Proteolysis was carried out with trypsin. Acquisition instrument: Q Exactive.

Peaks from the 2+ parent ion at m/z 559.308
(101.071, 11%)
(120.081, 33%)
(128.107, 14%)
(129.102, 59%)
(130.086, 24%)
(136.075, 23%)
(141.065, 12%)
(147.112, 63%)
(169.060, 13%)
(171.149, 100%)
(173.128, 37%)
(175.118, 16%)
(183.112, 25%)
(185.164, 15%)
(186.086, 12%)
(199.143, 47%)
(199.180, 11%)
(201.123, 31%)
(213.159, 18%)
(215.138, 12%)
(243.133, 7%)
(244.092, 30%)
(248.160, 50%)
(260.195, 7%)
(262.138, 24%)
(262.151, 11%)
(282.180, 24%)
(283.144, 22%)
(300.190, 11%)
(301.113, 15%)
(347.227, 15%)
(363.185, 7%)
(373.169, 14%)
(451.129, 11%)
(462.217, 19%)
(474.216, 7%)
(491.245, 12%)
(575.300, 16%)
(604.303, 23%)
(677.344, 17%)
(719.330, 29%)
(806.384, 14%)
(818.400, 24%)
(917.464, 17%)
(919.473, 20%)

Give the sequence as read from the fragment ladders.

Precursor m/z 559.308, charge 2+, neutral mass 1116.601 Da.

From the C-terminus, the y series, with water plus one proton (19.018) as its origin:
y1 147.112: +128.094 = K
y2 248.160: +101.048 = T
y3 363.185: +115.025 = D
y4 491.245: +128.060 = Q
y? 677.344: +186.099 = possibly W, or S + V (order not shown)
y? 806.384: +129.040 = E
y? 919.473: +113.089 = L/I
MH+ exceeds the last y ion by 198.14, corresponding to a gap consistent with V + V

Result: {198.14}LE{186.099}QDTK, incomplete where a mass is shown. Each L may be isoleucine.

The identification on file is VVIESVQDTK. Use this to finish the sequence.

Gap 198.14 -> VV (198.137)
Gap 186.099 -> SV (186.100)
Total: 1116.603 Da calculated, 1116.601 Da from the precursor.

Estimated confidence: 99%
Fragment annotation: imm(Q) 101.07, y1-H2O+ 129.10, y1-NH3+ 130.09, y1+ 147.11, a2+ 171.15, b2+ 199.14, y2+ 248.16, y3+ 363.19, y4-NH3+ 474.22, y4+ 491.25, y6+ 677.34, y7+ 806.38, y8+ 919.47
Likely also present: VTVVDVNESR, charge 2, m/z 559.30; its peaks: y1+ 175.12, b2+ 201.12, y2+ 262.15, b3+ 300.19, y5+ 604.30, y6+ 719.33, y7+ 818.40, y8+ 917.46